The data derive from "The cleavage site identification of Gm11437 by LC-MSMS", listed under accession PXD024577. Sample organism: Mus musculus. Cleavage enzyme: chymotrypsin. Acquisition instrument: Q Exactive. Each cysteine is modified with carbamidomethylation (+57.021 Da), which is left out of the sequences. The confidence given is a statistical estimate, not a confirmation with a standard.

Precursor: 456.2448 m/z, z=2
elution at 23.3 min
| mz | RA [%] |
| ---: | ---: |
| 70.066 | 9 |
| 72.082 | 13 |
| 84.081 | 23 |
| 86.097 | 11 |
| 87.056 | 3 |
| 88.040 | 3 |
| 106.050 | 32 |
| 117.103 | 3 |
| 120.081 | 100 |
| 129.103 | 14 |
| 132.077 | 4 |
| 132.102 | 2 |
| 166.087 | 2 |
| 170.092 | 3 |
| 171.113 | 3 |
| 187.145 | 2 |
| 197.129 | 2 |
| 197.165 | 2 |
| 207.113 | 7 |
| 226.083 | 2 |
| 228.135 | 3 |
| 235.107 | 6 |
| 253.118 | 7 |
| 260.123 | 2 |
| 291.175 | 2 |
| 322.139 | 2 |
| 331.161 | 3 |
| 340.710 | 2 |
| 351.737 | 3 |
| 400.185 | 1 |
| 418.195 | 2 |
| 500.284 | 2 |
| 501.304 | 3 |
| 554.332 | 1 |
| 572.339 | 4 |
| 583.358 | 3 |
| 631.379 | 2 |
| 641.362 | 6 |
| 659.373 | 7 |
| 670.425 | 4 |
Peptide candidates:
#1 KLSTAASFS (confidence 99%)
Chemical formula: C40H66N10O14
Monoisotopic mass: 910.4760 Da
Precursor mass error: -1.0 ppm
Matched intensity: 70%
Bonds covered: 4 of 8
Species: Bos taurus
Stretches of unproven order: K1-A5
Annotation:
ion	m/z
K-NH3 immonium	84.081
L/I immonium	86.097
y1-H2O	88.040
y1	106.050
F immonium	120.081
y2-H2O	235.107
y2	253.118
int STA	260.123
y3-H2O	322.139
int STAA	331.161
b5	501.304
b6-H2O	554.332
b6	572.339
a7	631.379
b7-H2O	641.362
b7	659.373